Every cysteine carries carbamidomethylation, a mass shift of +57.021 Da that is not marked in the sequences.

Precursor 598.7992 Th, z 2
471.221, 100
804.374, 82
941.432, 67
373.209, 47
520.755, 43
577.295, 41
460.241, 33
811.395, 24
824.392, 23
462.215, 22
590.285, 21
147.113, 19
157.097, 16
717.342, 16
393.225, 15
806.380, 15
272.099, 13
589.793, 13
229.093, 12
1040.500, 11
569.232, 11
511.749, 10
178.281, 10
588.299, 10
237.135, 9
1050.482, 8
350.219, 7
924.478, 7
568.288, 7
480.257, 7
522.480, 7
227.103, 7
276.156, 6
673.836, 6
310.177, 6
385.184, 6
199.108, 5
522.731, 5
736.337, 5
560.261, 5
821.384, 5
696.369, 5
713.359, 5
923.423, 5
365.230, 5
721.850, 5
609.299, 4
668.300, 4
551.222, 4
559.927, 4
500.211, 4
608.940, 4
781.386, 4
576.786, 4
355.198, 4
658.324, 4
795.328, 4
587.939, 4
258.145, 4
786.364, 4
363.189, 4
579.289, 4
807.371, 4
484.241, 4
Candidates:
1. [Carbamyl]-IVHSESQPEK (high)
Modified residues: carbamylation on the N-terminus
Chemical formula: C50H81N15O19
Matched intensity: 69%
Bond coverage: 8 of 9
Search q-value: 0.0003
Observed mass: 1195.584 Da
Marked peaks:
ion	m/z
y8^2	471.221
y7	804.374
y8	941.432
y3	373.209
y9^2	520.755
b7	824.392
y8-H2O^2	462.215
precursor-NH3^2	590.285
y1	147.113
b1	157.097
y6	717.342
b3	393.225
b7-H2O	806.380
precursor-H2O^2	589.793
y9	1040.500
y9-H2O^2	511.749
y5	588.299
int VH	237.135
b9	1050.482
b4	480.257
int PE	227.103
y2	276.156
int PE-CO	199.108
y8-H2O	923.423
a3	365.230
b5	609.299
y3-H2O	355.198
y2-H2O	258.145
y7-H2O	786.364
b7-NH3	807.371
y4-NH3	484.241

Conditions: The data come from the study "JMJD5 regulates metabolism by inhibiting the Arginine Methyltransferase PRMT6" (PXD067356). Species listed for the study: Homo sapiens and Mus musculus. The sample: genotype: JMJD5 wild type. The enzyme used for digestion was trypsin. The spectra come from Orbitrap Fusion Lumos, and fragmentation was by HCD.